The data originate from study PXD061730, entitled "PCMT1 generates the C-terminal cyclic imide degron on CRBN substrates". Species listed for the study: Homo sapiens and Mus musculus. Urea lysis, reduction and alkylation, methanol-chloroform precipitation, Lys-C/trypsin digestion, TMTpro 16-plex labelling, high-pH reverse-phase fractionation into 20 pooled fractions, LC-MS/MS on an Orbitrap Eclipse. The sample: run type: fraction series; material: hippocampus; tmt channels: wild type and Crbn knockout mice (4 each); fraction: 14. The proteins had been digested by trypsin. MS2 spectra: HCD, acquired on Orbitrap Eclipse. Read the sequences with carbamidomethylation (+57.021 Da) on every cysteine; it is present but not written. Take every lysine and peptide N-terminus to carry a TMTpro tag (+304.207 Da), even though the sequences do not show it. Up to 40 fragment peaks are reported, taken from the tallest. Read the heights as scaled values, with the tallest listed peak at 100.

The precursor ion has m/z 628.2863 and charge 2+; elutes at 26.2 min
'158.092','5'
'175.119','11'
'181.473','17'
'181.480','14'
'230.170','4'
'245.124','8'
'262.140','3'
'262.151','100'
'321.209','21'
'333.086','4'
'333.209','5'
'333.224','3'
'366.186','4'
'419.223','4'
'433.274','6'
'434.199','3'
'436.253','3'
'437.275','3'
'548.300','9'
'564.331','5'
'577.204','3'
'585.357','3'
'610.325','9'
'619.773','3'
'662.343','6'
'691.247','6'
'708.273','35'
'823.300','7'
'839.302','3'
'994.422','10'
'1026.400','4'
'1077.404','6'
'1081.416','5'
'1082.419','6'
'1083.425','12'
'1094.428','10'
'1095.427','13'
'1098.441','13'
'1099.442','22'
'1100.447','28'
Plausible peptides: {"QDNCGDSR": 0.99}
PTMs: only the fixed ones; Theoretical neutral mass: 1254.5584 Da; Error: -0.2 ppm; Matched intensity: 50%; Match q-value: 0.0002; Protein match: PALM2-AKAP2 fusion protein (Pakap, O54931); Taxon: Mus musculus; Precursor neutral mass: 1254.558 Da
Peak annotations: y1-NH3 (158.09), y1 (175.12), y2-NH3 (245.12), y2 (262.15), CGD internal (333.09), b1 (433.27), y4 (434.20), b2 (548.30), y5-NH3 (577.20), p-NH3^2+ (619.77), b3 (662.34), y6-NH3 (691.25), y6 (708.27), y7 (823.30), b6 (994.42)